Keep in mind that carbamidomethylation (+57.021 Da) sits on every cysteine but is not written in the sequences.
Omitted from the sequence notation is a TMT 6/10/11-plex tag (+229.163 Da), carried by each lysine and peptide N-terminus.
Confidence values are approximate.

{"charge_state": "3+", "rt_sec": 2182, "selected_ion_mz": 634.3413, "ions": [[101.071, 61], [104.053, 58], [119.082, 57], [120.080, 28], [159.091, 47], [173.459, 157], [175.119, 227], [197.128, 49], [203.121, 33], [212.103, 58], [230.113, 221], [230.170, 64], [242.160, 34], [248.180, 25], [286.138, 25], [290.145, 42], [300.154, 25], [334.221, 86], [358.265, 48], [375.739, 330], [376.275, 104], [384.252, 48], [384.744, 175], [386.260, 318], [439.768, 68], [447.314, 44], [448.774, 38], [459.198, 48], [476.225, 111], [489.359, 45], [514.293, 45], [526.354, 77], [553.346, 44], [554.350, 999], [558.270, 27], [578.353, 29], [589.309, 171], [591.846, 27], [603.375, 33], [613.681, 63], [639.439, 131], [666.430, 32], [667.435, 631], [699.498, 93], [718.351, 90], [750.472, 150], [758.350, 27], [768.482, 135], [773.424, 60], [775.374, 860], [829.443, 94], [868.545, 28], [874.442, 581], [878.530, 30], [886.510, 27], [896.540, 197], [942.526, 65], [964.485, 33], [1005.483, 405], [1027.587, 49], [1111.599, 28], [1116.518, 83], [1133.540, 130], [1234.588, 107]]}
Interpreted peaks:
- y1 +R, 175.12
- y2 +D, 290.15
- y3 +W, 476.23
- y4 +L, 589.31
- y5 +E, 718.35
- y6 +G, 775.37
- y7 +V, 874.44
- y8 +M, 1005.48
- y9 +Q, 1133.54
- y10 +T, 1234.59
- b2 +GV, 386.26
- b4 +PA, 554.35
- b5 +I, 667.44
- b6 +T, 768.48
- b7 +Q, 896.54
- b8 +M, 1027.59
- y3-NH3, 459.20
- y6-NH3, 758.35
- y9-NH3, 1116.52
- y9-H2O++, 558.27
- b6-H2O, 750.47
- b7-H2O, 878.53
- a2, 358.27
- a4, 526.35
- a5, 639.44
- a7, 868.55
- int(VP), 197.13
- int(TQ-H2O), 212.10
- int(TQ), 230.11
- int(VGE), 286.14
- int(GEL), 300.15
- immonium Q, 101.07
- immonium M, 104.05
- immonium W, 159.09
- tag ion, 230.17
Candidate peptides:
  GVPAITQMVGELWDR, probability 90%
Modified residues: only the fixed ones; Formula: C82[13C]4H138N21[15N]O24S; Calculated monoisotopic mass: 1900.0080 Da; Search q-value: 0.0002; Source protein: Protein SPMIP7 (SPMIP7, A4D263); Location: 283-297; Residues the ladder does not order: G1-V2, P3-A4

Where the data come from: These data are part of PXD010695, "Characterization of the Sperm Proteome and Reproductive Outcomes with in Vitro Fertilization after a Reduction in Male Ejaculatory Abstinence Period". Derived from Homo sapiens. Experimental condition: material: sperm from semen; clinical group: normal. The peptides result from digestion with trypsin. Mass spectrometer: Orbitrap Fusion. Fragmentation method: HCD.